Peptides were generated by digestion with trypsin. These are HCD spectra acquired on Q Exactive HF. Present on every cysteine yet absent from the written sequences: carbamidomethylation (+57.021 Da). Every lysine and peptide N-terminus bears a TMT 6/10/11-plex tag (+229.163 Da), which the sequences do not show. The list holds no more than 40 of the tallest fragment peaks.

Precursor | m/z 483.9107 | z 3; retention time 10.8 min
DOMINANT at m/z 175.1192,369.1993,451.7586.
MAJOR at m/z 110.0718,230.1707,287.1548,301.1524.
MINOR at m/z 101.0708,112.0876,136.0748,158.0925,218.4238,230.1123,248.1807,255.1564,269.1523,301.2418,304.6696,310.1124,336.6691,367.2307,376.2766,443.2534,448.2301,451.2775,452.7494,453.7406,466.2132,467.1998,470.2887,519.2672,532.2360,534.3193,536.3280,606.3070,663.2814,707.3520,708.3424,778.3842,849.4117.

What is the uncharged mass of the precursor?
1448.710 Da. Working: subtract the proton mass 1.00728 from the m/z, then multiply by 3.

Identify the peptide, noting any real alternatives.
{"M(ox)SHAATSALCR": "very high, 99%"}

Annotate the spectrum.
imm H = 110.0718; imm R-NH3 = 112.0876; y1-NH3 = 158.0925; y1 = 175.1192; cleaved tag = 230.1707; b3^2+ = 301.1524; b4^2+ = 336.6691; y3 = 448.2301; y4 = 519.2672; y5 = 606.3070; y6 = 707.3520; y7 = 778.3842; y8 = 849.4117

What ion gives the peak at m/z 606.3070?
m/z 606.3070 is labelled y5, which refers to the last 5 residues (SALCR), charge 1+.